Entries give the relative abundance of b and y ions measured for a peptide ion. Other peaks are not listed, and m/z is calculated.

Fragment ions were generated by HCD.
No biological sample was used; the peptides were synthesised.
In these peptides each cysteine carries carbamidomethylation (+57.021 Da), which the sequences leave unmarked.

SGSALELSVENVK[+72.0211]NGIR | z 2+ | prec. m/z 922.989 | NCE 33
145.061 <41> b(2), 175.119 <286> y(1), 232.093 <147> b(3), 288.203 <35> y(2)
303.130 <172> b(4), 345.224 <96> y(3), 416.214 <128> b(5), 459.267 <147> y(4)
545.257 <109> b(6), 658.341 <31> b(7), 659.383 <195> y(5), 758.452 <95> y(6)
872.495 <298> y(7), 1001.537 <592> y(8), 1100.606 <374> y(9), 1186.595 <12> b(12)
1187.638 <1000> y(10), 1300.722 <617> y(11), 1429.765 <378> y(12), 1542.849 <71> y(13)

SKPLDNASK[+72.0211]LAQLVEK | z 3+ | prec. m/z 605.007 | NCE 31
147.113 <570> y(1), 216.134 <366> b(2), 276.155 <243> y(2), 313.187 <223> b(3)
328.174 <119> b(6)++, 344.205 <55> y(6)++, 363.693 <104> b(7)++, 375.224 <149> y(3)
488.308 <338> y(4), 500.806 <17> y(8)++, 541.298 <152> b(5), 544.322 <51> y(9)++
563.809 <26> b(10)++, 599.327 <237> b(11)++, 616.366 <223> y(5), 663.357 <50> b(12)++
687.404 <1000> y(6), 719.899 <22> b(13)++, 726.378 <96> b(7), 750.917 <12> y(13)++
800.488 <622> y(7), 813.410 <57> b(8), 1000.604 <101> y(8), 1013.526 <187> b(9)
1087.636 <64> y(9), 1126.610 <7> b(10), 1197.647 <4> b(11)

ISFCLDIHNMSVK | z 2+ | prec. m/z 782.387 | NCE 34
147.113 <438> y(1), 201.123 <392> b(2), 246.181 <118> y(2), 333.213 <231> y(3)
348.192 <106> b(3), 464.254 <180> y(4), 508.222 <112> b(4), 578.297 <532> y(5)
608.794 <404> y(10)++, 682.328 <217> y(11)++, 715.356 <749> y(6), 725.844 <207> y(12)++
736.333 <75> b(6), 828.440 <528> y(7), 943.467 <1000> y(8), 986.476 <59> b(8)
1056.551 <704> y(9), 1216.581 <681> y(10), 1231.560 <73> b(10), 1318.592 <63> b(11)
1363.650 <206> y(11), 1450.682 <172> y(12)

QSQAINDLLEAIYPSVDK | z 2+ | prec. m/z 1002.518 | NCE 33
147.113 <92> y(1), 216.098 <107> b(2), 262.140 <129> y(2), 344.156 <121> b(3)
361.208 <90> y(3), 415.194 <148> b(4), 448.240 <87> y(4), 528.278 <26> b(5)
545.293 <1000> y(5), 708.356 <494> y(6), 821.440 <76> y(7), 892.477 <135> y(8)
1021.520 <141> y(9), 1134.604 <138> y(10), 1247.688 <52> y(11), 1362.715 <37> y(12)
1476.758 <167> y(13), 1589.842 <47> y(14)

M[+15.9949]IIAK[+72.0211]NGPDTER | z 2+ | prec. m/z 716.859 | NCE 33
175.119 <328> y(1), 261.127 <395> b(2), 304.162 <36> y(2), 374.211 <436> b(3)
405.209 <163> y(3), 445.248 <46> b(4), 494.738 <32> y(8)++, 530.257 <22> y(9)++
586.799 <27> y(10)++, 617.289 <95> y(5), 645.364 <25> b(5), 674.310 <321> y(6)
788.353 <552> y(7), 988.469 <408> y(8), 1059.506 <1000> y(9), 1172.591 <833> y(10)
1285.675 <41> y(11)

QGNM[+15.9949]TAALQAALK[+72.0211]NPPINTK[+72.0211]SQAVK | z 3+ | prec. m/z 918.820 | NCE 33
147.113 <118> y(1), 159.113 <59> y(3)++, 186.087 <28> b(2), 246.181 <59> y(2)
300.130 <12> b(3), 317.218 <35> y(3), 445.277 <27> y(4), 447.166 <14> b(4)
532.309 <62> y(5), 579.330 <40> y(10)++, 619.250 <63> b(6), 627.856 <694> y(11)++
690.288 <147> b(7), 732.425 <51> y(6), 803.372 <110> b(8), 833.473 <57> y(7)
931.430 <63> b(9), 947.516 <142> y(8), 1002.467 <65> b(10), 1060.600 <43> y(9)
1073.504 <120> b(11), 1157.652 <288> y(10), 1186.589 <111> b(12), 1254.705 <1000> y(11)
1368.748 <241> y(12), 1568.864 <22> y(13)

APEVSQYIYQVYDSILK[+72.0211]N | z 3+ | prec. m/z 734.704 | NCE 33
133.061 <761> y(1), 169.097 <76> b(2), 298.140 <320> b(3), 333.177 <967> y(2)
397.208 <174> b(4), 446.261 <168> y(3), 484.240 <57> b(5), 612.299 <301> b(6)
775.362 <718> b(7), 888.446 <1000> b(8), 1023.536 <33> y(8), 1051.510 <257> b(9)
1179.568 <473> b(10), 1278.636 <267> b(11)

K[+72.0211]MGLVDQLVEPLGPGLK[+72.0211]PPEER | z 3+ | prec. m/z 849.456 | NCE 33
175.119 <225> y(1), 304.162 <153> y(2), 314.158 <131> y(5)++, 332.164 <34> b(2)
389.185 <64> b(3), 433.204 <37> y(3), 479.257 <39> b(8)++, 502.269 <61> b(4)
530.257 <132> y(4), 547.796 <227> y(9)++, 576.306 <55> y(10)++, 601.338 <82> b(5)
627.310 <1000> y(5), 681.375 <116> y(12)++, 827.426 <254> y(6), 844.423 <156> b(7)
860.471 <212> b(16)++, 940.510 <109> y(7), 957.507 <164> b(8), 997.531 <226> y(8)
1056.576 <57> b(9), 1094.584 <438> y(9), 1151.605 <270> y(10), 1185.618 <98> b(10)
1361.742 <265> y(12), 1452.777 <72> b(13)

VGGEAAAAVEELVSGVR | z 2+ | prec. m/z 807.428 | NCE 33
157.097 <69> b(2), 175.119 <389> y(1), 214.119 <215> b(3), 331.209 <57> y(3)
343.161 <137> b(4), 414.198 <122> b(5), 418.241 <171> y(4), 485.235 <103> b(6)
517.309 <90> y(5), 556.273 <87> b(7), 627.310 <70> b(8), 630.393 <140> y(6)
759.436 <182> y(7), 855.421 <18> b(10), 888.479 <554> y(8), 987.547 <716> y(9)
1058.584 <885> y(10), 1129.621 <1000> y(11), 1200.658 <558> y(12), 1271.695 <353> y(13)
1514.781 <32> y(16)

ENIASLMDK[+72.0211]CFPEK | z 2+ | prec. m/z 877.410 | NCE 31
147.113 <194> y(1), 244.093 <1000> b(2), 276.155 <44> y(2), 357.177 <288> b(3)
373.208 <577> y(3), 515.246 <51> b(5), 520.277 <244> y(4), 563.749 <16> y(8)++
617.776 <21> b(10)++, 628.330 <50> b(6), 663.807 <84> y(10)++, 680.307 <8> y(5)
995.450 <9> y(7), 1234.544 <16> b(10)

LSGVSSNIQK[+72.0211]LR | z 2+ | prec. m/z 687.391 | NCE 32
175.119 <257> y(1), 201.123 <176> b(2), 258.145 <253> b(3), 288.203 <103> y(2)
357.213 <97> b(4), 444.245 <9> b(5), 465.772 <10> y(7)++, 488.319 <116> y(3)
531.277 <11> b(6), 558.822 <4> y(9)++, 616.378 <307> y(4), 630.849 <6> y(11)++
645.320 <17> b(7), 729.462 <137> y(5), 758.404 <22> b(8), 843.505 <157> y(6)
886.463 <3> b(9), 930.537 <283> y(7), 1017.569 <1000> y(8), 1116.637 <31> y(9)
1173.659 <163> y(10), 1260.691 <78> y(11)

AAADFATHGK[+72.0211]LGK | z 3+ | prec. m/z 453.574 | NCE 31
143.081 <1000> b(2), 147.113 <562> y(1), 204.134 <312> y(2), 214.119 <64> b(3)
317.218 <141> y(3), 329.146 <16> b(4), 356.211 <195> y(6)++, 406.735 <182> y(7)++
421.693 <7> b(9)++, 442.253 <163> y(8)++, 476.214 <40> b(5), 515.788 <427> y(9)++
517.334 <140> y(4), 573.301 <325> y(10)++, 574.356 <317> y(5), 608.820 <719> y(11)++
644.338 <241> y(12)++, 648.299 <18> b(7), 711.415 <295> y(6), 812.462 <211> y(7)
842.379 <11> b(9), 883.500 <191> y(8), 1030.568 <39> y(9), 1042.495 <2> b(10)
1145.595 <24> y(10)